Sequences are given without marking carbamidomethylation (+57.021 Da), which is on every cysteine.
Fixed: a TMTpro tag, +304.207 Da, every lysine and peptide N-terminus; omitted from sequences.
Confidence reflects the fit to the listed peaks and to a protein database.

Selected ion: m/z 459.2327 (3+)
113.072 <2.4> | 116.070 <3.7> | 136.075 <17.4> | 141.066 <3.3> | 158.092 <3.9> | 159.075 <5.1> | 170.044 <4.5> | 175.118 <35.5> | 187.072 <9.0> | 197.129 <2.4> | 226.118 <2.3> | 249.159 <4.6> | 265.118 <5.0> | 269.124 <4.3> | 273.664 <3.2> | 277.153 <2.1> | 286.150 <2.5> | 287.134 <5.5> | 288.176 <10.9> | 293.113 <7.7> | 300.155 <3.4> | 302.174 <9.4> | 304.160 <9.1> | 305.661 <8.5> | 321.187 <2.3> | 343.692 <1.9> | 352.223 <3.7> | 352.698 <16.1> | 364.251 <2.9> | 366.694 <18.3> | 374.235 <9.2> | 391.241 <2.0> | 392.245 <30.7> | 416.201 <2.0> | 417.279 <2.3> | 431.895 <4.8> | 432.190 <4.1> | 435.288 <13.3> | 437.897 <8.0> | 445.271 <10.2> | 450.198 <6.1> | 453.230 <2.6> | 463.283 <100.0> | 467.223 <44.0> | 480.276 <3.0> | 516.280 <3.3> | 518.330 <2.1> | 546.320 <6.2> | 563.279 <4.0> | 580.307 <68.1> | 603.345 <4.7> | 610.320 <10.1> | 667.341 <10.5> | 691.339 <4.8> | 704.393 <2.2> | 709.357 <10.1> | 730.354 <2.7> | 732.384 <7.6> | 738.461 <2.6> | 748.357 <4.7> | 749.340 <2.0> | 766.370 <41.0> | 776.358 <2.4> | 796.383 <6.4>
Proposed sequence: SAM(+15.99)GELYER (99%)
Mods: oxidation on M3
Theoretical neutral mass: 1374.6774 Da
Error: -0.8 ppm
Share of listed intensity explained: 78%
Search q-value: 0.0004
Protein's organism: Homo sapiens
Precursor neutral mass: 1374.676 Da
Order taken from the database: none
Peak annotations:
175.118  y1
304.160  y2
467.223  y3
580.307  y4
709.357  y5
766.370  y6
392.245  b1
463.283  b2
610.320  b3
667.341  b4
796.383  b5
158.092  y1-NH3
286.150  y2-H2O
287.134  y2-NH3
450.198  y3-NH3
563.279  y4-NH3
691.339  y5-H2O
748.357  y6-H2O
749.340  y6-NH3
445.271  b2-H2O
546.320  b3-CH4SO
603.345  b4-CH4SO
732.384  b5-CH4SO
364.251  a1
435.288  a2
437.897  p-CH4SO(3+)
453.230  p-H2O(3+)
159.075  int GE-CO
187.072  int GE
249.159  int LY-CO
265.118  int YE-CO
277.153  int LY
293.113  int YE
300.155  int GEL
136.075  immonium Y

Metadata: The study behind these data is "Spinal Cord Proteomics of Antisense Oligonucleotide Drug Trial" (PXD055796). The analysed material came from Homo sapiens. Recorded for this sample: run type: fraction series; material: spinal cord tissue; extract: high-pH reversed-phase peptide fraction; fraction: 54. Enzymatic digestion was performed using trypsin. Mass spectrometer: Orbitrap Astral. Fragmentation method: HCD.